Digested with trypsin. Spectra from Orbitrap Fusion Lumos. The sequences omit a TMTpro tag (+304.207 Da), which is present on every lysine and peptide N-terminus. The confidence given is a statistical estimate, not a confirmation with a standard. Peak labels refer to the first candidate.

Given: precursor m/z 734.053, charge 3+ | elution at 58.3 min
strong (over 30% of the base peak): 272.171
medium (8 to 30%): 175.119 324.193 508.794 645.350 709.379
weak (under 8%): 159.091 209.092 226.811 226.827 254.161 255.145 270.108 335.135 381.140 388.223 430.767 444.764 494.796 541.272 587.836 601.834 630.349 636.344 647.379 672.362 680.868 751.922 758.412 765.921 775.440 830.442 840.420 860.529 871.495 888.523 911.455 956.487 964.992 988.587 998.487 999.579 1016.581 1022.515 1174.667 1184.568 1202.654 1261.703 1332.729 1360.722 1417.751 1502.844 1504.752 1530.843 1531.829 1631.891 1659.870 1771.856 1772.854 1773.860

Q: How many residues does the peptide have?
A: 17 amino acid residues.

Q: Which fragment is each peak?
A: 175.119 [y1 +R], 272.171 [y2 +P], 541.272 [y5 +PGD], 840.420 [y8 +GIE], 911.455 [y9 +A], 998.487 [y10 +S], 1184.568 [y11 +W], 647.379 [b3 +RAD], 324.193 [b3++], 775.440 [b4 +Q], 388.223 [b4++], 888.523 [b5 +I], 444.764 [b5++], 1016.581 [b6 +Q], 508.794 [b6++], 1202.654 [b7 +W], 601.834 [b7++], 645.350 [b8++ +S], 1360.722 [b9 +A], 680.868 [b9++], 1417.751 [b10 +G], 709.379 [b10++], 1530.843 [b11 +I], 765.921 [b11++], 1659.870 [b12 +E], 830.442 [b12++], 964.992 [b15++ +PGD], 254.161 [y2-H2O], 255.145 [y2-NH3], 630.349 [b3-NH3], 758.412 [b4-NH3], 871.495 [b5-NH3], 636.344 [b8-H2O++], 956.487 [b15-NH3++], 860.529 [a5], 988.587 [a6], 1174.667 [a7], 1332.729 [a9], 1502.844 [a11], 1631.891 [a12], 270.108 [internal-PGD], 159.091 [W immonium]

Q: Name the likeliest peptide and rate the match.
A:
  RADQIQWSAGIEPGDPR, probability 99%

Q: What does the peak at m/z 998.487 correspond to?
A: The ion observed at m/z 998.487 is y10. It represents the last 10 residues (SAGIEPGDPR), charge 1+.

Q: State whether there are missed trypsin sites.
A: Missed after R1; count 1.